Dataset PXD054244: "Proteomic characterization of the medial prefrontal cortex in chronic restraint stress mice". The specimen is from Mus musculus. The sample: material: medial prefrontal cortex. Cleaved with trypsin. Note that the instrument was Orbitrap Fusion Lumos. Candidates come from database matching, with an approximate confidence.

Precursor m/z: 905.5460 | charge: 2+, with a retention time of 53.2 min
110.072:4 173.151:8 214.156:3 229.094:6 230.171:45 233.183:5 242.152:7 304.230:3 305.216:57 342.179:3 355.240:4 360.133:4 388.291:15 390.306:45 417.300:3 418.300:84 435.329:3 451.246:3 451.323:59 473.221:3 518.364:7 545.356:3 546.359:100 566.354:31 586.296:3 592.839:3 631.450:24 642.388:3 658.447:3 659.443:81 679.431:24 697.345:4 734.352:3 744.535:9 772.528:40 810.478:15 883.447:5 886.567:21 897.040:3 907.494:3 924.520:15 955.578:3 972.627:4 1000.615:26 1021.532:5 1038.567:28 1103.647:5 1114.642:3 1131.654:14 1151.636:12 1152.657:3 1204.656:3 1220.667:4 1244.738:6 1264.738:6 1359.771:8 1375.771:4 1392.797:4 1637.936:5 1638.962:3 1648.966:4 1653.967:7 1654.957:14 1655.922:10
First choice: [+304.2071]-IQLINNMLDK[+304.2071]
Chance of being right: 99%
Other possibilities: none in contention
Modified residues: a TMTpro tag on the N-terminus and a TMTpro tag on K10
Formula: C68[13C]14H142N16[15N]4O22S
Mass error: +5.3 ppm
Intensity explained: 81%
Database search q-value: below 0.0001
From protein: Phosphoglycerate kinase 1 (Pgk1, P09411)
Order not fixed by the main ion series: none
Assigned peaks:
110.072 4 n/a
173.151 8 n/a
214.156 3 internal QL-CO
229.094 6 internal NN
230.171 45 n/a
233.183 5 n/a
242.152 7 internal QL
304.230 3 n/a
305.216 57 whole tag
342.179 3 internal INN
355.240 4 n/a
360.133 4 internal NNM
388.291 15 n/a
390.306 45 a1
417.300 3 n/a
418.300 84 b1
435.329 3 n/a
451.246 3 n/a
451.323 59 y1
473.221 3 internal INNM
518.364 7 a2
545.356 3 n/a
546.359 100 b2
566.354 31 y2
586.296 3 n/a
592.839 3 n/a
631.450 24 a3
642.388 3 n/a
658.447 3 n/a
659.443 81 b3
679.431 24 y3
697.345 4 n/a
734.352 3 n/a
744.535 9 a4
772.528 40 b4
810.478 15 y4
883.447 5 n/a
886.567 21 b5
897.040 3 prec-NH3++
907.494 3 y5-NH3
924.520 15 y5
955.578 3 n/a
972.627 4 a6
1000.615 26 b6
1021.532 5 y6-NH3
1038.567 28 y6
1103.647 5 n/a
1114.642 3 b7-NH3
1131.654 14 b7
1151.636 12 y7
1152.657 3 n/a
1204.656 3 n/a
1220.667 4 n/a
1244.738 6 b8
1264.738 6 y8
1359.771 8 b9
1375.771 4 y9-NH3
1392.797 4 y9
1637.936 5 n/a
1638.962 3 n/a
1648.966 4 n/a
1653.967 7 n/a
1654.957 14 n/a
1655.922 10 n/a